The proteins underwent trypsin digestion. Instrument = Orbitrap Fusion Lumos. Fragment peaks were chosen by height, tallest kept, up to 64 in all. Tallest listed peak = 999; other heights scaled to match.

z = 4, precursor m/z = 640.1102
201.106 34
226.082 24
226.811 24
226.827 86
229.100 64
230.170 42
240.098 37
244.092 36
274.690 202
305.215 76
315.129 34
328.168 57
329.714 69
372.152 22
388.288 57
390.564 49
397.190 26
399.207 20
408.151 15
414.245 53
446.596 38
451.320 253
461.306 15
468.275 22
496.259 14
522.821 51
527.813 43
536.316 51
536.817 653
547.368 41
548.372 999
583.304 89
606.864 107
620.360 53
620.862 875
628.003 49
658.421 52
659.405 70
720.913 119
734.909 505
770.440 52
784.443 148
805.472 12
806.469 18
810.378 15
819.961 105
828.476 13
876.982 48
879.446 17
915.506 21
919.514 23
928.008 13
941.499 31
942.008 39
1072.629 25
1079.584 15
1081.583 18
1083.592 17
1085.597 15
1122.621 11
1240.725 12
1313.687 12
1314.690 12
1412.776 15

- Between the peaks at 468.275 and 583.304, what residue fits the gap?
  The match is aspartate (D): gap 115.029, residue mass 115.027.

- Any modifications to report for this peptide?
  Yes, modified as follows: a TMTpro tag on the N-terminus, a TMTpro tag on K4 and a TMTpro tag on K15.

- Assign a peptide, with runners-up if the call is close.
  [TMTpro]-YDGK[TMTpro]PAPMVANEQPK[TMTpro]
Confidence in the match: secure

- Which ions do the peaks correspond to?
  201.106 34 int PM-28
226.082 24 int NE-18
226.811 24 unassigned
226.827 86 unassigned
229.100 64 int PM
230.170 42 unassigned
240.098 37 unassigned
244.092 36 int NE
274.690 202 y2(2+)
305.215 76 intact tag
315.129 34 int ANE
328.168 57 int PMV
329.714 69 unassigned
372.152 22 int NEQ
388.288 57 unassigned
390.564 49 unassigned
397.190 26 int PAPM
399.207 20 int APMV
408.151 15 unassigned
414.245 53 unassigned
446.596 38 unassigned
451.320 253 y1
461.306 15 unassigned
468.275 22 b1
496.259 14 int PAPMV
522.821 51 unassigned
527.813 43 b4-18(2+)
536.316 51 unassigned
536.817 653 b4(2+)
547.368 41 unassigned
548.372 999 y2
583.304 89 b2
606.864 107 unassigned
620.360 53 unassigned
620.862 875 b6(2+)
628.003 49 unassigned
658.421 52 y3-18
659.405 70 y3-17
720.913 119 unassigned
734.909 505 b8(2+)
770.440 52 unassigned
784.443 148 b9(2+)
805.472 12 y4
806.469 18 unassigned
810.378 15 unassigned
819.961 105 b10(2+)
828.476 13 unassigned
876.982 48 b11(2+)
879.446 17 unassigned
915.506 21 unassigned
919.514 23 y5
928.008 13 unassigned
941.499 31 b12(2+)
942.008 39 b12(2+) iso1
1072.629 25 b4
1079.584 15 unassigned
1081.583 18 unassigned
1083.592 17 unassigned
1085.597 15 unassigned
1122.621 11 unassigned
1240.725 12 b6
1313.687 12 unassigned
1314.690 12 unassigned
1412.776 15 unassigned

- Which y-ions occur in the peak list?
  y1, y2, y4 and y5.